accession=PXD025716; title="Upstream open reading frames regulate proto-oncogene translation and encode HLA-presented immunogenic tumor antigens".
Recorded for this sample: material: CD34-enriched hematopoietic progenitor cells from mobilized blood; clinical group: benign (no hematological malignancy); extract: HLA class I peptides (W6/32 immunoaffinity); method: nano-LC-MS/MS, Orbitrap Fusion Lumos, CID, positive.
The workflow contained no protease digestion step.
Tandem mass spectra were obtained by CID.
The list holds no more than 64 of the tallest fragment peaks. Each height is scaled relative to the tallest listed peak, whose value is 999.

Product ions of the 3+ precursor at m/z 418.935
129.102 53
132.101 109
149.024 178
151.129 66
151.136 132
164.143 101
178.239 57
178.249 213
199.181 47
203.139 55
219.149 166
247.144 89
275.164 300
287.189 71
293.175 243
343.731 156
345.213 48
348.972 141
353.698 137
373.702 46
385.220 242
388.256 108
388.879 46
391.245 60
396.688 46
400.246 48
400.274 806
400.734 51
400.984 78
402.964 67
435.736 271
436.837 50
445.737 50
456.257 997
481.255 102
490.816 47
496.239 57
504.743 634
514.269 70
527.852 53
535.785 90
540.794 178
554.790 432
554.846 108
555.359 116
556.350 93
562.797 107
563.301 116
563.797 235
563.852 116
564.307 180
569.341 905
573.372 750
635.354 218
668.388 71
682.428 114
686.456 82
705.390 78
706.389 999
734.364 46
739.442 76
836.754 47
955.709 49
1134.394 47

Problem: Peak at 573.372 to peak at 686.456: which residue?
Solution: The gap equals 113.084 and corresponds to leucine or isoleucine (L/I), which has a residue mass of 113.084.

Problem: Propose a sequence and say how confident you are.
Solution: {"RLADLLGKIQK": "99%"}

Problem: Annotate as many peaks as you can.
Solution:
129.10	y1-H2O
287.19	y5 2+
343.73	y6 2+
388.26	y3
400.27	y7 2+
456.26	b4
490.82	b9 2+
554.85	b10 2+
556.35	y5-NH3
569.34	b5
573.37	y5
682.43	b6
686.46	y6
739.44	b7

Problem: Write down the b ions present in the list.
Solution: b4, b5, b6, b7, b9 and b10.